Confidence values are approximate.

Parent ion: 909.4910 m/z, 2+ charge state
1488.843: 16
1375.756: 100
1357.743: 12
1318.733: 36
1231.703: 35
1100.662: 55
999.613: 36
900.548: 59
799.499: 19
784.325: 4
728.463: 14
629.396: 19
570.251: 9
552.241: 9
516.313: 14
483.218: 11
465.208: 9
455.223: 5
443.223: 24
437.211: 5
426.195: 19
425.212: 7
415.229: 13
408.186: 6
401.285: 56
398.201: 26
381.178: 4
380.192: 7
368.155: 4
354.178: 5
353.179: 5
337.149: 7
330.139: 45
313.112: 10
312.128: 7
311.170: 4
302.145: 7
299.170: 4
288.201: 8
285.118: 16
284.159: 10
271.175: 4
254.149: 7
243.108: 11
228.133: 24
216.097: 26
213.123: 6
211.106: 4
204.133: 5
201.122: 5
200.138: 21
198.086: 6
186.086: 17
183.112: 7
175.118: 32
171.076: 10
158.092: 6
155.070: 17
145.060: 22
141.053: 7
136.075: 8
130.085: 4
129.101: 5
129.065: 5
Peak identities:
| m/z | ion |
|---|---|
| 129.065 | internal GA |
| 145.060 | b2 |
| 158.092 | y1-NH3 |
| 175.118 | y1 |
| 183.112 | internal TV-H2O |
| 186.086 | internal AN |
| 198.086 | b3-H2O |
| 200.138 | internal NL-CO |
| 201.122 | internal TV |
| 216.097 | b3 |
| 228.133 | internal NL |
| 243.108 | internal GAN |
| 271.175 | y2-NH3 |
| 288.201 | y2 |
| 299.170 | internal ANL |
| 302.145 | a4 |
| 312.128 | b4-H2O |
| 313.112 | b4-NH3 |
| 330.139 | b4 |
| 401.285 | y3 |
| 415.229 | a5 |
| 425.212 | b5-H2O |
| 426.195 | b5-NH3 |
| 443.223 | b5 |
| 483.218 | b6-NH3 |
| 516.313 | y4 |
| 570.251 | b7-NH3 |
| 629.396 | y5 |
| 728.463 | y6 |
| 799.499 | y7 |
| 900.548 | y8 |
| 999.613 | y9 |
| 1100.662 | y10 |
| 1231.703 | y11 |
| 1318.733 | y12 |
| 1357.743 | y13-H2O |
| 1375.756 | y13 |
| 1488.843 | y14 |
Putative peptide: SGANLGSMTVTAVLDLLR
P(correct): 99%
Precursor neutral mass: 1816.967 Da | Residues whose order the peaks leave open: S1-G2

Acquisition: The analysed material came from Nitrospira moscoviensis. Protease for the digest: trypsin. MS used: Q Exactive.